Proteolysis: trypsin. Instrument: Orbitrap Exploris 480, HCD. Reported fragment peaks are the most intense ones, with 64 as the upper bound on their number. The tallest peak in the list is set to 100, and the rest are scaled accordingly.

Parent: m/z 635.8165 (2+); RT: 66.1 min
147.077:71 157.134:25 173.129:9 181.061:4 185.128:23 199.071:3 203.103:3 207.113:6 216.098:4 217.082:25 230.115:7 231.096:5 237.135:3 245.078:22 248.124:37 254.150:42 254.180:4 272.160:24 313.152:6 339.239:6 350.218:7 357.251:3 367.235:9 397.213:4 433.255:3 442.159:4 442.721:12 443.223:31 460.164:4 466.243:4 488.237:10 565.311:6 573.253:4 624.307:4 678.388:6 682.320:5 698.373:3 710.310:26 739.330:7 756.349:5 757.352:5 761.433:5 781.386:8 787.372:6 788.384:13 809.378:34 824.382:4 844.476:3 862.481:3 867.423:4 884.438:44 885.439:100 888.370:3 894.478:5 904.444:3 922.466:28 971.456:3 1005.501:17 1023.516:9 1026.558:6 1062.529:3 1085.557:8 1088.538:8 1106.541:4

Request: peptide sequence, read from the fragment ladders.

The precursor ion (m/z 635.8165, charge 2+) has a neutral mass of 1269.618 Da.

y ladder, read from the C-terminal end, beginning with water plus a proton (19.018):
y1 147.077: +128.059 = Q
y2 248.124: +101.047 = T
y? 1026.558: +778.434 = unidentified residues
Between the last y ion and the whole peptide (MH+): 244.07 = a gap that could be D + E

The b series is read from the N-terminus and starts from a proton (1.007):
b2 245.078: +244.071 = a gap that could be D + E, or M(+15.99) + P
b4 460.164: +215.086 = a gap that could be N + T, or Q + S
b5 573.253: +113.089 = L/I
b6 710.310: +137.057 = H
b7 809.378: +99.068 = V
b8 922.466: +113.088 = L/I
b9 1023.516: +101.050 = T
MH+ - H2O - last b ion: 229.10 = a gap that could be Q + T

These singly charged ions give only part of the sequence: <244.071><215.086>LHVLTTQ. L = Leu or Ile.

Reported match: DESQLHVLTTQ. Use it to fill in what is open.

244.071: DE, 244.070 by calculation
215.086: SQ, 215.091 by calculation
The peptide's calculated mass is 1269.620 Da.

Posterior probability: 99%
Fragment ions: 147.08: y1, 217.08: a2, 230.12: y2-H2O, 231.10: y2-NH3, 245.08: b2, 248.12: y2, 350.22: int LHV, 442.16: b4-H2O, 460.16: b4, 466.24: int SQLH, 573.25: b5, 682.32: a6, 710.31: b6, 781.39: a7, 809.38: b7, 904.44: b8-H2O, 922.47: b8, 1005.50: b9-H2O, 1023.52: b9, 1026.56: y9, 1106.54: b10-H2O